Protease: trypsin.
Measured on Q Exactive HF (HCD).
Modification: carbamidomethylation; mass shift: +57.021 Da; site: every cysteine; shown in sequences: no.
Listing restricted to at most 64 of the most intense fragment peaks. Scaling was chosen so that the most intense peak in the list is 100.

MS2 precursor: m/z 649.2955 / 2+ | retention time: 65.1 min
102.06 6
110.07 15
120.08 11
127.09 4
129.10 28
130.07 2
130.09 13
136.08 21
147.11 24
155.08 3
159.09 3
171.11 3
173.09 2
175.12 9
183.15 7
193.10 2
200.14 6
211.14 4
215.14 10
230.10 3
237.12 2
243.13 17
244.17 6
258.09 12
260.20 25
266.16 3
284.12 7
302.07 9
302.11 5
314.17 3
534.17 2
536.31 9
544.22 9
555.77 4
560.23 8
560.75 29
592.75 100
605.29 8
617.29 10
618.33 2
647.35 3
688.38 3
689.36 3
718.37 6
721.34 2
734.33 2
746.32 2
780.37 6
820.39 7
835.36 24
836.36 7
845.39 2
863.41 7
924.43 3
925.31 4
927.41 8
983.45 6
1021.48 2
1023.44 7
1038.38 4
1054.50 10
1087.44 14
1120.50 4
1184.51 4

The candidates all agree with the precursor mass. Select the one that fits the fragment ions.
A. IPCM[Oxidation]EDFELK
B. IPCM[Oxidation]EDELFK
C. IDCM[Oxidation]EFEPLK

Candidate A: IPCM[Oxidation]EDFELK. Count of matched b and y ions: 11 for A, 9 for B and 5 for C.

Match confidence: 99%
Peak assignments: {"102.06": "immonium E", "120.08": "immonium F", "129.10": "y1-H2O", "130.09": "y1-NH3", "147.11": "y1", "183.15": "a2", "211.14": "b2", "215.14": "int(EL-CO)", "230.10": "int(PC-CO)", "243.13": "int(EL)", "258.09": "int(PC)", "260.20": "y2", "534.17": "int(PCM[Oxidation]E)", "536.31": "y4", "544.22": "y8^2", "560.75": "y9-CH4SO^2", "592.75": "y9^2", "617.29": "parent-CH4SO^2", "780.37": "y6", "863.41": "y7-CH4SO", "927.41": "y7", "1023.44": "y8-CH4SO", "1038.38": "b8", "1087.44": "y8", "1120.50": "y9-CH4SO", "1184.51": "y9"}